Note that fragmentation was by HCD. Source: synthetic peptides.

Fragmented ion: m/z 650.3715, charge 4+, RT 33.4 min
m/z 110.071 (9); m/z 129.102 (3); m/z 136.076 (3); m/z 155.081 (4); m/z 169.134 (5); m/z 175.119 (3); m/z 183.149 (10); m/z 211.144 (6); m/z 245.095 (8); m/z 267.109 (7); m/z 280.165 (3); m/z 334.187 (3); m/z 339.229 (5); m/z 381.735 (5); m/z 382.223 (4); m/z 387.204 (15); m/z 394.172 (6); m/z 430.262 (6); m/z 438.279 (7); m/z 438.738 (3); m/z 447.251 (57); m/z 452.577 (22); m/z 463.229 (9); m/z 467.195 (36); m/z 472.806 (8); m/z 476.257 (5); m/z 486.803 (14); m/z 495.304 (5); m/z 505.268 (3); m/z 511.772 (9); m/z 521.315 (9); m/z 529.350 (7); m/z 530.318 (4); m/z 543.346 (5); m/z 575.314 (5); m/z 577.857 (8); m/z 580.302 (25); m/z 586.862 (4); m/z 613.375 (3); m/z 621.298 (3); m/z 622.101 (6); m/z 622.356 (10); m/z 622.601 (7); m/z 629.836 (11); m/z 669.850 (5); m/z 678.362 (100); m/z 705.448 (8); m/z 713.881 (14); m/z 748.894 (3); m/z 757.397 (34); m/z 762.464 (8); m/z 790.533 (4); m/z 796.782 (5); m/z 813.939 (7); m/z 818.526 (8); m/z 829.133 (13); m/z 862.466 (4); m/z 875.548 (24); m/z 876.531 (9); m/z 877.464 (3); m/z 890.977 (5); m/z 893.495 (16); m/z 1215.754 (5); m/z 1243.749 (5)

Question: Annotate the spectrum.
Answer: y1+ 175.119, y8+ 893.495, y8++ 447.251, y9++ 511.772, y10++ 580.302, y10+++ 387.204, y11++ 629.836, y12++ 678.362, y12+++ 452.577, y13++ 713.881, y13+++ 476.257, y14++ 757.397, y14+++ 505.268, y15++ 813.939, y16++ 862.466, y16+++ 575.314, y17++ 890.977, y22+++ 796.782, y23+++ 829.133, y23++++ 622.101, b2+ 211.144, b4+ 495.304, b7+ 818.526, b8+ 875.548, b8++ 438.279, b9++ 486.803, b10++ 543.346, b11++ 586.862, b12+ 1243.749, y8-NH3++ 438.738, y12-NH3++ 669.850, b11-H2O++ 577.857, b12-H2O++ 613.375, a2+ 183.149, a7+ 790.533, a12+ 1215.754, int(GP) 155.081, int(HE) 267.109, int(PVH) 334.187, int(PQR) 382.223, int(PVHE) 463.229, immonium H 110.071, y23++++ isotope 622.356, y23++++ 2nd isotope 622.601

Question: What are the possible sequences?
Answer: LPQRPLLGPLSAPVHEPPSPRSPR - 0.99